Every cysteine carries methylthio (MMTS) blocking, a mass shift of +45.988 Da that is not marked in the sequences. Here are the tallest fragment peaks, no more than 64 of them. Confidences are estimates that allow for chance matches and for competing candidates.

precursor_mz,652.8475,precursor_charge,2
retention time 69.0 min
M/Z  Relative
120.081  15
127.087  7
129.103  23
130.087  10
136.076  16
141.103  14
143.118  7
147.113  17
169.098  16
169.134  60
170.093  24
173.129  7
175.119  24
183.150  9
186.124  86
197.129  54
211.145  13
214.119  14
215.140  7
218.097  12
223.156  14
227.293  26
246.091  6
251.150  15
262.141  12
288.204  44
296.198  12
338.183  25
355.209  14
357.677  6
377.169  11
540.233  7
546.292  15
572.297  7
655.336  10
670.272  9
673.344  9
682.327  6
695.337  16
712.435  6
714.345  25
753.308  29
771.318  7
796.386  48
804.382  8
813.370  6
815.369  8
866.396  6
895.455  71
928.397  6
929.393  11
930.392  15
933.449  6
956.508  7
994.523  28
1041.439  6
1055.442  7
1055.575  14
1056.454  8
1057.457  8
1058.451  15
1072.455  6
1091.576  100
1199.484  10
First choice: NVPVVTYEDIR
Confidence in the match: 0.99
Molecular formula: C58H93N15O19
Monoisotopic mass: 1303.6772 Da
Precursor error: +2.5 ppm
Bonds covered: 7 of 10
Fragment matches: 1091.576 [y9] | 186.124 [a2] | 895.455 [y7] | 169.134 [int(VP-28)] | 197.129 [int(VP)] | 796.386 [y6] | 288.204 [y2] | 994.523 [y8] | 175.119 [y1] | 136.076 [Y immonium] | 695.337 [y5] | 546.292 [y9^2+] | 214.119 [b2] | 296.198 [int(VPV)]

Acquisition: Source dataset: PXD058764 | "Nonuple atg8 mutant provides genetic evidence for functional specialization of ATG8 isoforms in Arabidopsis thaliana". The sample material stems from Arabidopsis thaliana. Sample conditions: strain: Col-0; material: seedlings, 7-day-old; extract: streptavidin pull-down of biotinylated proteins, on-bead trypsin digest. The peptides come from proteins digested with trypsin. Acquisition: HCD on Orbitrap Exploris 480.